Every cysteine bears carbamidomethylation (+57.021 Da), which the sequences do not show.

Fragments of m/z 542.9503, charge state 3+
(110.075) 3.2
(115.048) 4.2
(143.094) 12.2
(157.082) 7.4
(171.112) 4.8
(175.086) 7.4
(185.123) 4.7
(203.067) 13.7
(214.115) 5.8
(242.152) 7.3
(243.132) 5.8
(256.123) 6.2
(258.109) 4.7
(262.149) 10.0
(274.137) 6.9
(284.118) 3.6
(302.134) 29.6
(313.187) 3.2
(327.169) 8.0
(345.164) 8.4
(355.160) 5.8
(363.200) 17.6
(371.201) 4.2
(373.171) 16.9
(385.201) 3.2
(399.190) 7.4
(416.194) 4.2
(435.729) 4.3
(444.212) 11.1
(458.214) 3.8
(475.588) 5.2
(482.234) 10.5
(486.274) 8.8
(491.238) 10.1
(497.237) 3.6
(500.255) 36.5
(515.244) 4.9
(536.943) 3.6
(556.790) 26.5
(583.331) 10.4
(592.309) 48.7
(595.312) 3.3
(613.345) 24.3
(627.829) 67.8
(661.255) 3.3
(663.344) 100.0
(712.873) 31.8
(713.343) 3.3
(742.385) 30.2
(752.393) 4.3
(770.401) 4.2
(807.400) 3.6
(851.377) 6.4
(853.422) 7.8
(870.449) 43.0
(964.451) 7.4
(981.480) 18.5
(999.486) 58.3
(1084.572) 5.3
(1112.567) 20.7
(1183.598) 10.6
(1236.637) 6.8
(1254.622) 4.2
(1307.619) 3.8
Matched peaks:
262.149: y2 +SR
363.200: y3 +T
500.255: y4 +H
613.345: y5 +L
742.385: y6 +E
870.449: y7 +Q
435.729: y7 2+
999.486: y8 +E
1112.567: y9 +L
556.790: y9 2+
1183.598: y10 +A
592.309: y10 2+
1254.622: y11 +A
627.829: y11 2+
663.344: y12 2+ +A
712.873: y13 2+ +V
475.588: y13 3+
770.401: y14 2+ +D
203.067: b2 +SD
302.134: b3 +V
373.171: b4 +A
444.212: b5 +A
515.244: b6 +A
853.422: y7-NH3
981.480: y8-H2O
491.238: y8-H2O 2+
1236.637: y11-H2O
284.118: b3-H2O
355.160: b4-H2O
497.237: b6-H2O
274.137: a3
536.943: parent-H2O 3+
171.112: int(VA)
242.152: int(VAA)
243.132: int(LE)
258.109: int(EQ)
313.187: int(VAAA)
Best candidate: SDVAAALEQELHTSR
How sure: 0.99
Competing matches: none
PTMs: none | Observed mass: 1625.829 Da | Residues whose order the peaks leave open: S14-R15

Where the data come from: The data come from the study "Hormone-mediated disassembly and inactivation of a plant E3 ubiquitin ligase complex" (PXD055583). The sample analysed here came from Arabidopsis thaliana. The sample was digested using trypsin. Data acquired on TripleTOF 5600.